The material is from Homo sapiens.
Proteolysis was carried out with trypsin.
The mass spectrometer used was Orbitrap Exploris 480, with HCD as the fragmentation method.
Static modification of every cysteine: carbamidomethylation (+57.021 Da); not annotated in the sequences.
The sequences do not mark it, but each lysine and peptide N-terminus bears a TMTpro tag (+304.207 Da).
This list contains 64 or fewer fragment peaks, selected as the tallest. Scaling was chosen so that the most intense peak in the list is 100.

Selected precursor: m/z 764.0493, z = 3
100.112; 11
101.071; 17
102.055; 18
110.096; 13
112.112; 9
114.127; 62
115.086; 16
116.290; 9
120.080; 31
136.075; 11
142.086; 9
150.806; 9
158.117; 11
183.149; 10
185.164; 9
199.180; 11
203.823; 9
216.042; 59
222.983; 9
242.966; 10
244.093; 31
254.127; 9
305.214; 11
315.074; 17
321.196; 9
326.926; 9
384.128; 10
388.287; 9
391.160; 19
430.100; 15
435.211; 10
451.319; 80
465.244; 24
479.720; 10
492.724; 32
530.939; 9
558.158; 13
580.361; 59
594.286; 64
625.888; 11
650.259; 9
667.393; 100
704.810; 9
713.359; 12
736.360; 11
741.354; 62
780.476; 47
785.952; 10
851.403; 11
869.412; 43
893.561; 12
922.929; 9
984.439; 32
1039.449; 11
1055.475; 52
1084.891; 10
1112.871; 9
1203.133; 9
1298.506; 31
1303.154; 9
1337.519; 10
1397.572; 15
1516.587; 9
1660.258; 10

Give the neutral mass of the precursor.
By the relation M = (m/z − 1.00728) × 3, M is 2289.126 Da.

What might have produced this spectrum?
CEFQDAY(+79.97)VLLSEK
Estimated confidence: 0.99

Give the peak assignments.
mz,ion
667.393,y3+
451.319,y1+
594.286,b2+
741.354,b3+
216.042,imm. Y(ph)
580.361,y2+
1055.475,b6+
780.476,y4+
869.412,b4+
984.439,b5+
244.093,int. QD
1298.506,b7+
120.080,imm. F
465.244,b1+
391.160,int. FQD
102.055,imm. E
315.074,int. AY(+79.97)
101.071,imm. Q
1397.572,b8+
430.100,int. DAY(+79.97)
558.158,int. QDAY(+79.97)
893.561,y5+
713.359,a3+
136.075,imm. Y
851.403,b4-H2O+
305.214,cleaved tag

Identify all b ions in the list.
b1, b2, b3, b4, b5, b6, b7 and b8.